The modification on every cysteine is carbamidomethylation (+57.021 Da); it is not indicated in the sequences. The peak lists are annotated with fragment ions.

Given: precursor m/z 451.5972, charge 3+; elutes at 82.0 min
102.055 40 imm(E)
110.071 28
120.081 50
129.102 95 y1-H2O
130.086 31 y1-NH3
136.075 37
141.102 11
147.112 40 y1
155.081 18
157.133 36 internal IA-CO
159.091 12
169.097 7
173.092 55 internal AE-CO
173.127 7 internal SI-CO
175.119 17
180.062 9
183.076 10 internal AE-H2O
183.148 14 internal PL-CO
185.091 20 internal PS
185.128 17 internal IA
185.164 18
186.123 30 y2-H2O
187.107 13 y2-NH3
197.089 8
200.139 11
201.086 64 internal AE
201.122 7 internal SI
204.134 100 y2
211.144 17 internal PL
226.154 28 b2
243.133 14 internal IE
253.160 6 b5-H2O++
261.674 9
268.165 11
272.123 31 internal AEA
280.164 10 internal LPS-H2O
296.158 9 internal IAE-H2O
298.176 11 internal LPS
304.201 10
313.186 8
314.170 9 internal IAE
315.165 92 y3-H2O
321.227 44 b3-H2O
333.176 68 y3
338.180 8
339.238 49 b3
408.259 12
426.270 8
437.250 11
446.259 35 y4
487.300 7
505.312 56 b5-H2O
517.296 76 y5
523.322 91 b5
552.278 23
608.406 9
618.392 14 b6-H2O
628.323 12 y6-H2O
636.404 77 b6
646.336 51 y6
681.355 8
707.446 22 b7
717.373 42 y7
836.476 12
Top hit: KPLPSIAEAIEGK (near certain, 99%)
PTMs: none
Chemical formula: C61H105N15O19
Measured neutral mass: 1351.770 Da

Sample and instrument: The protease here was trypsin. Fragmentation: HCD; instrument: Q Exactive.